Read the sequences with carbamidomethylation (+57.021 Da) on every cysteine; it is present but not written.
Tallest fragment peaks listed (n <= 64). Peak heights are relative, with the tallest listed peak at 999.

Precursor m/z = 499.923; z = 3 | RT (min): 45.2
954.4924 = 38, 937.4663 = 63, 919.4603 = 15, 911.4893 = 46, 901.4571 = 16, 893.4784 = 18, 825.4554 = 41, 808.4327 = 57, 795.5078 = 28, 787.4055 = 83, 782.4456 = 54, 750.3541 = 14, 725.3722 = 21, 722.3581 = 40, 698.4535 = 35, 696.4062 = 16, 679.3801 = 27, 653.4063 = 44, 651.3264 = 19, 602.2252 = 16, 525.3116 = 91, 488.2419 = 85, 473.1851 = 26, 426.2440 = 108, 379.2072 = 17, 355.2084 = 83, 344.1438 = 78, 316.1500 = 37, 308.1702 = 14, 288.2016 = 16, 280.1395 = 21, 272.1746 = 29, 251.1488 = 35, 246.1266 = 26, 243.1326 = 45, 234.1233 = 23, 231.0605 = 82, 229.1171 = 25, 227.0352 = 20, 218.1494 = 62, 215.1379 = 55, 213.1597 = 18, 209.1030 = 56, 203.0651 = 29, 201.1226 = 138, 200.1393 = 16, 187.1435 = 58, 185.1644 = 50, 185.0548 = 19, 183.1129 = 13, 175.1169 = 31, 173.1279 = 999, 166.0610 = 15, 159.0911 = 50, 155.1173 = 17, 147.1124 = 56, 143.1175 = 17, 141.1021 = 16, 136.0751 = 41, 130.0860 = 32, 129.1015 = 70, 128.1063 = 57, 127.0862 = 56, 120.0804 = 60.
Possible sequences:
#1 SIDDLEEK(carb)VAHAK, about even, 55%
Marked peaks:
* 129.1015 = y1-H2O
* 130.0860 = y1-NH3
* 147.1124 = y1
* 173.1279 = a2
* 183.1129 = b2-H2O
* 200.1393 = y2-H2O
* 201.1226 = b2
* 203.0651 = internal DD-CO
* 209.1030 = internal AH
* 215.1379 = internal LE-CO
* 218.1494 = y2
* 229.1171 = internal ID
* 231.0605 = internal DD
* 243.1326 = internal LE
* 280.1395 = internal AHA
* 308.1702 = internal VAH
* 316.1500 = b3
* 344.1438 = internal IDD
* 355.2084 = y3
* 379.2072 = internal VAHA
* 426.2440 = y4
* 473.1851 = internal DDLE
* 525.3116 = y5
* 679.3801 = y6-NH3
* 696.4062 = y6
* 808.4327 = y7-NH3
* 825.4554 = y7
* 937.4663 = y8-NH3
* 954.4924 = y8

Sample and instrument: The sample comes from Homo sapiens. Sample conditions: strain: HepG2-NTCP-K7; material: cell extract; time: 5 min; extract: streptavidin bead pull-down, urea elution. Digestion protease: trypsin. Recorded with HCD fragmentation (instrument: Orbitrap Exploris 480).